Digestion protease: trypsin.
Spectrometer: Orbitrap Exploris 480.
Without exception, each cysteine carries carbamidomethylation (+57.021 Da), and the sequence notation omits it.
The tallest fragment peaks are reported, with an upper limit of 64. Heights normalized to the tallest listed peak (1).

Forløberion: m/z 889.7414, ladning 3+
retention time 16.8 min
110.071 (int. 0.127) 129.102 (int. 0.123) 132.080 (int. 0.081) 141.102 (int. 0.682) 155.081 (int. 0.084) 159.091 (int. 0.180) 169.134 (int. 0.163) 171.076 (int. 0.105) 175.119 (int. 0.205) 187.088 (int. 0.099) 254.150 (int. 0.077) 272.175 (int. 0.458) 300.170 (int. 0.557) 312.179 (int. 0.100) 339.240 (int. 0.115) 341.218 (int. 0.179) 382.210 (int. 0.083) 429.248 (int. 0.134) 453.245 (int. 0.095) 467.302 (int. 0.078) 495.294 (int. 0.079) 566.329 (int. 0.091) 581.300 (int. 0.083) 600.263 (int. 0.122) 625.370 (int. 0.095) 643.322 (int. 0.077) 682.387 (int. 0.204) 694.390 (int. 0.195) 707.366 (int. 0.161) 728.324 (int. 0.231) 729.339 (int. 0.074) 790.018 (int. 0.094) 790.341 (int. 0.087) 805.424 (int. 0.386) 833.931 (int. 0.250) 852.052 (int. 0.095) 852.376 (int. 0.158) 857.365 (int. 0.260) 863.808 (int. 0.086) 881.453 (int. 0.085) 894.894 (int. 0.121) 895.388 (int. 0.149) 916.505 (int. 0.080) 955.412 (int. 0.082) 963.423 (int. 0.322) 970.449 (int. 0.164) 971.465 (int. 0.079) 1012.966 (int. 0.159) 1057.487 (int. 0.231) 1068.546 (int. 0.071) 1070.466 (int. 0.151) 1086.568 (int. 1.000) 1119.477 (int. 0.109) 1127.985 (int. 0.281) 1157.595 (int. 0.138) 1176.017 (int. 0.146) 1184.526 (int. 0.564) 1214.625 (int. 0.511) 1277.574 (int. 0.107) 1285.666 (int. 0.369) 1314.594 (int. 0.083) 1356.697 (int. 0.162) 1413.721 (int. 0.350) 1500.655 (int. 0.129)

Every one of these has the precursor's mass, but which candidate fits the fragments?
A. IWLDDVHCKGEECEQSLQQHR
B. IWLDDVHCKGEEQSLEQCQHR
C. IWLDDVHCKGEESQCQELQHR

B fits best. Compare the matched b and y ions: 12 for A, 17 for B and 13 for C.

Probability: 99%
Fragment annotation:
y19++	1184.526
b2	300.170
a2	272.175
y15++	963.423
y18++	1127.985
y6	857.365
y8	1057.487
y5	728.324
y1	175.119
imm. W	159.091
y7	970.449
y16++	1012.966
y17++	1070.466
y14++ isotope	895.388
y19-NH3++	1176.017
y12	1500.655
imm. H	110.071
y4	600.263
y14++	894.894
y18-NH3++	1119.477
y20++	1277.574
y2	312.179
y20+++	852.052
y19+++	790.018
y10	1314.594